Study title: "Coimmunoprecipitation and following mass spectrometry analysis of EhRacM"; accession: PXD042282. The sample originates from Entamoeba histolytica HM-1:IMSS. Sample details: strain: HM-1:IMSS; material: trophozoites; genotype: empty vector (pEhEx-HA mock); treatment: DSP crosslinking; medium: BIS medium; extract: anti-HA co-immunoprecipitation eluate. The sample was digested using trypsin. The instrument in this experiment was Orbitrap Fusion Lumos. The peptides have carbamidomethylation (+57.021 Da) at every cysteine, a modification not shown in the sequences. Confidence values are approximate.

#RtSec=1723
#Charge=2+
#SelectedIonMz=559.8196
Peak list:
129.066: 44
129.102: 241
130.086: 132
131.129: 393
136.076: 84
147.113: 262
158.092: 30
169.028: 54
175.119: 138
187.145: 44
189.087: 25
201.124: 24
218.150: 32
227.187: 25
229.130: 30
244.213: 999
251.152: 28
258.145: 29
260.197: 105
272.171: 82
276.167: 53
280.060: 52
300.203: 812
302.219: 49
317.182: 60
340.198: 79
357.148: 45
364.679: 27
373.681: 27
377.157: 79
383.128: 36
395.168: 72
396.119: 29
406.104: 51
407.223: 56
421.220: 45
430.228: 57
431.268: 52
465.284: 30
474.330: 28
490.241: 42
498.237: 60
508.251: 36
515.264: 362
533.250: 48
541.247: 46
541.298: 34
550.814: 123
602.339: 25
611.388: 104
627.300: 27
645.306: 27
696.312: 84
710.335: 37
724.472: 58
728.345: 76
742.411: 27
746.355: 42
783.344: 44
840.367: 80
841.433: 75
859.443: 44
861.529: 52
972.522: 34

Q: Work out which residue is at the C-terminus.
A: K, lysine.

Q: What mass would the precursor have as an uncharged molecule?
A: 1117.625 Da [(m/z − 1.00728) × 2].

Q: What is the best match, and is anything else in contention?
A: EQHLHTIIK
Confidence in the match: 0.99

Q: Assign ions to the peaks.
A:
m/z 147.11: y1+ +K
m/z 260.20: y2+ +I
m/z 474.33: y4+ +TI
m/z 611.39: y5+ +H
m/z 724.47: y6+ +L
m/z 861.53: y7+ +H
m/z 431.27: y7++
m/z 395.17: b3+ +EQH
m/z 508.25: b4+ +L
m/z 645.31: b5+ +H
m/z 746.36: b6+ +T
m/z 373.68: b6++
m/z 859.44: b7+ +I
m/z 430.23: b7++
m/z 972.52: b8+ +I
m/z 129.10: y1-H2O+
m/z 130.09: y1-NH3+
m/z 377.16: b3-H2O+
m/z 490.24: b4-H2O+
m/z 627.30: b5-H2O+
m/z 728.35: b6-H2O+
m/z 364.68: b6-H2O++
m/z 841.43: b7-H2O+
m/z 421.22: b7-H2O++
m/z 550.81: p-H2O++
m/z 465.28: int LHTI

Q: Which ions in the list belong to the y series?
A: y1, y2, y4, y5, y6 and y7.

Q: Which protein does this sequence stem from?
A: phosphoglycerate mutase (2,3-diphosphoglycerate-independent) (EHI_050940, C4LTW4), residues 53 to 61; the same sequence is also encoded elsewhere (other genes: 1).